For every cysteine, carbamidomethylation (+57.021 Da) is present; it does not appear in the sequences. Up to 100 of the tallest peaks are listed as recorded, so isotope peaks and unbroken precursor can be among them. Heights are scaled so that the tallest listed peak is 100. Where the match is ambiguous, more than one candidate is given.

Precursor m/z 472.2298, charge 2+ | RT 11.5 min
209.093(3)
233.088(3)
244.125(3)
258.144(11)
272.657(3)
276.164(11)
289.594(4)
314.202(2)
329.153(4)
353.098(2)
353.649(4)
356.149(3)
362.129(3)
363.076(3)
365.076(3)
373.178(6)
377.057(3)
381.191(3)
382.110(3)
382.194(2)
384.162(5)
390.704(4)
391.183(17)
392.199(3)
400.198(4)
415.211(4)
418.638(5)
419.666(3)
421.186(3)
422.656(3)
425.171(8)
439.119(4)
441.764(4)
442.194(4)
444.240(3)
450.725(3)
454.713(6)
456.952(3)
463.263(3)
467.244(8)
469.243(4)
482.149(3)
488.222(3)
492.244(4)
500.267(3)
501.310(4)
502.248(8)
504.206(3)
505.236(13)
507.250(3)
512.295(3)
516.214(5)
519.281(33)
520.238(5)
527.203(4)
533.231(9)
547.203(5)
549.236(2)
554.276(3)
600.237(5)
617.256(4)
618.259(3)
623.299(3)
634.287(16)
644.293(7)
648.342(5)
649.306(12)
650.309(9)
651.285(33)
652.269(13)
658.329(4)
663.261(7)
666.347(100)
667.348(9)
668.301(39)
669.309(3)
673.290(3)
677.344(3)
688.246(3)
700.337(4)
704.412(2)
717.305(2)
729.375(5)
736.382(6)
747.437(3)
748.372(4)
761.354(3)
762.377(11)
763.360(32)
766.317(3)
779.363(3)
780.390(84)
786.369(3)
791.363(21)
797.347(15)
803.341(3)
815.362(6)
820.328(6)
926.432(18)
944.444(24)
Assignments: 258.14 -> y2-H2O | 391.18 -> y3 | 502.25 -> y4-NH3 | 519.28 -> y4 | 520.24 -> internal FKDE | 648.34 -> y5-H2O | 651.29 -> b5-NH3 | 666.35 -> y5 | 667.35 -> y5 isotope | 668.30 -> b5 | 669.31 -> b5 isotope | 762.38 -> y6-H2O | 763.36 -> y6-NH3 | 780.39 -> y6 | 797.35 -> b6
Ranking:
#1 YNFKDEK, probability 99%
Calculated mass: 942.4447 Da
Explained intensity: 49%
Backbone bonds with an ion: 6 of 6
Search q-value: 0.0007
Protein: CarboxypepD_reg-like domain-containing protein (SAMN05444388_103111, A0A1M5KKC6)

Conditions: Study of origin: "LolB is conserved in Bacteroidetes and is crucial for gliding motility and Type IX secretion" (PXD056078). Sample origin: Flavobacterium johnsoniae. Digestion protease: trypsin. The data come from timsTOF Pro.